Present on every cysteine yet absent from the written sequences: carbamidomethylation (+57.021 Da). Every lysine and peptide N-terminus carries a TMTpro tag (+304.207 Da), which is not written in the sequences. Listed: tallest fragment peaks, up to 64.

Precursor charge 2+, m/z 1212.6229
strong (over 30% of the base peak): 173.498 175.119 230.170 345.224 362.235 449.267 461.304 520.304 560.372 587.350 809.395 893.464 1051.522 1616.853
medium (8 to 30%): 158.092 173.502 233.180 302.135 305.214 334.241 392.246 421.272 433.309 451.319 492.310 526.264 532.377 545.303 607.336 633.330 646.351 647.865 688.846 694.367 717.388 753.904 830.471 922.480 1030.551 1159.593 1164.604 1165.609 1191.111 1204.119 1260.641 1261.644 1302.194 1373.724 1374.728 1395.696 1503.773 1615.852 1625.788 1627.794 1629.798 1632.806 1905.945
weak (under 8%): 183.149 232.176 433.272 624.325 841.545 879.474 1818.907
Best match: GSASSDLELTEAELATAEAVR
Conf.: confident, 99%
Theoretical neutral mass: 2423.2352 Da; Precursor error: -1.6 ppm; Bonds covered: 17 of 20; Order not shown by the fragments: A12-E13, A17-E18, A19-V20
Ions assigned: {"175.119": "y1", "345.224": "y3", "545.303": "y5", "646.351": "y6", "717.388": "y7", "830.471": "y8", "1030.551": "y10", "1159.593": "y11", "1260.641": "y12", "1373.724": "y13", "1615.852": "y15", "362.235": "b1", "449.267": "b2", "520.304": "b3", "607.336": "b4", "694.367": "b5", "809.395": "b6", "922.480": "b7", "1051.522": "b8", "1164.604": "b9", "158.092": "y1-NH3", "334.241": "a1", "421.272": "a2", "492.310": "a3", "1204.119": "parent-NH3^2", "302.135": "internal-TEA", "305.214": "whole tag", "1165.609": "b9+i", "1261.644": "y12+i"}

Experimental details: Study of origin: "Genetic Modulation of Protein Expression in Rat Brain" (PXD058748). The sample was sourced from Rattus norvegicus. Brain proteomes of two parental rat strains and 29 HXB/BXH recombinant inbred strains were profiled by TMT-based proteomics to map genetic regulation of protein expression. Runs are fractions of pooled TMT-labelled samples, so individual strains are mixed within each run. Experimental condition: material: whole brain. Digestion protease: trypsin. Spectra were recorded on Orbitrap Fusion using HCD fragmentation.